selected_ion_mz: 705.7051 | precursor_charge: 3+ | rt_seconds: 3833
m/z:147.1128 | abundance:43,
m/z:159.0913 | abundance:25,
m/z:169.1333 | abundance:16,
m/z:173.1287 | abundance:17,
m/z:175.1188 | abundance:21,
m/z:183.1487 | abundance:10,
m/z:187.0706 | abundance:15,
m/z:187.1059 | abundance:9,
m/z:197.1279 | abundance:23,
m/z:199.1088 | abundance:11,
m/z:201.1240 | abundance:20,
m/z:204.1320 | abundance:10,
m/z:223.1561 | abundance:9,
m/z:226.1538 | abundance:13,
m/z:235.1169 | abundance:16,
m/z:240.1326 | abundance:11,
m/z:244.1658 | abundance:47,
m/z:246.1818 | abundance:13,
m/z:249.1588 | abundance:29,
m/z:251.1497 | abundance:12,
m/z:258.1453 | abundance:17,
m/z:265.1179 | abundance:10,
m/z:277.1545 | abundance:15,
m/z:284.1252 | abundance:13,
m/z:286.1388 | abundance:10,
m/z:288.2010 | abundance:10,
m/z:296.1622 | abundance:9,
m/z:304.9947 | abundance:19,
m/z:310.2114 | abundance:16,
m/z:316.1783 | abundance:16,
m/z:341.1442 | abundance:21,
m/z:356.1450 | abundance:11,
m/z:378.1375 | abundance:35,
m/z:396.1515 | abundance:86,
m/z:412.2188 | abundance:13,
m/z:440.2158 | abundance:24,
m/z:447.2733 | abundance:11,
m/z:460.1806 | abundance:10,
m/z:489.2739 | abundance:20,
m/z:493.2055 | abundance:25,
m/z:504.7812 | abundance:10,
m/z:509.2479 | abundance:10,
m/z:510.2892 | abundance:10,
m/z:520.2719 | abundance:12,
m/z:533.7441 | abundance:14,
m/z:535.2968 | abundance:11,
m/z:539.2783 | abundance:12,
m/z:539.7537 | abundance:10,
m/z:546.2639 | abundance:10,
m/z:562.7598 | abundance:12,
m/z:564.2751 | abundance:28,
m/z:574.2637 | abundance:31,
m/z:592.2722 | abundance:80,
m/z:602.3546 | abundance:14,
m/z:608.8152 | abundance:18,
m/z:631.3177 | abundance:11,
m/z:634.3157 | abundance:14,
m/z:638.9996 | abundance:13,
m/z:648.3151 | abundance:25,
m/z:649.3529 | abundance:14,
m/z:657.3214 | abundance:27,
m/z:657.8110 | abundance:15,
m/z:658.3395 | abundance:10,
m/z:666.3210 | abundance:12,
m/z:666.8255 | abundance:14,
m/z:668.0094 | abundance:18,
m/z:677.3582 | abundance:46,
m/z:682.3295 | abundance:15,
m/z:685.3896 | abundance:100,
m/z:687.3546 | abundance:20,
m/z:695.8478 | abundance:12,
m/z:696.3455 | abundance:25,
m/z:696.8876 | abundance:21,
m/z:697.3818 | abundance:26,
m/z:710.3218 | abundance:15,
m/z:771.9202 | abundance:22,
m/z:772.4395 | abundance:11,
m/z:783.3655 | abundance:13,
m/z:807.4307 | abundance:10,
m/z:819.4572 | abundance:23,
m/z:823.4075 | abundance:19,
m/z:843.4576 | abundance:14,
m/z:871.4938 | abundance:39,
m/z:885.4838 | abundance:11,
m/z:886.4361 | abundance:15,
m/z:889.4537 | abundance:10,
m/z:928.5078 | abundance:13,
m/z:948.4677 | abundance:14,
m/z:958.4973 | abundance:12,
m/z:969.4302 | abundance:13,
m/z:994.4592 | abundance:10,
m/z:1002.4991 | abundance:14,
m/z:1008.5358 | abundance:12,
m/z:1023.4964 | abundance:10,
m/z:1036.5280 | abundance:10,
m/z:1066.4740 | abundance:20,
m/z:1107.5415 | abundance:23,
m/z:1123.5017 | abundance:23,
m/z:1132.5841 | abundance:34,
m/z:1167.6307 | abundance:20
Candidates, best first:
1. ISDWAHIVNAHSVPGEGVVK (99%)
Formula: C95H147N27O28
Theoretical neutral mass: 2114.0909 Da
Share of listed intensity explained: 30%
Bonds covered: 14 of 19
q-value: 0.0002
Order taken from the database: D3-W4, V8-N9, P14-G17
What each peak is: {"y1+": 147.1128, "y2+": 246.1818, "y3++": 173.1287, "y7+": 685.3896, "y9+": 871.4938, "y10+": 1008.5358, "y10++": 504.7812, "y15++": 771.9202, "y16++": 807.4307, "y18+++": 638.9996, "y19+++": 668.0094, "b2+": 201.1240, "b6+": 710.3218, "b7+": 823.4075, "b9+": 1036.5280, "b10+": 1107.5415, "b12++": 666.3210, "b12-H2O++": 657.3214, "b12-NH3++": 657.8110, "a6+": 682.3295, "int. PGE": 284.1252, "int. EGV": 286.1388, "int. PGEG": 341.1442, "int. PGEGV": 440.2158, "int. SDWA": 460.1806, "int. PGEGVV": 539.2783, "imm. W": 159.0913, "b12++ iso1": 666.8255}

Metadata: Cleavage enzyme: trypsin. For these measurements the instrument was Q Exactive HF-X and fragmentation was done by HCD.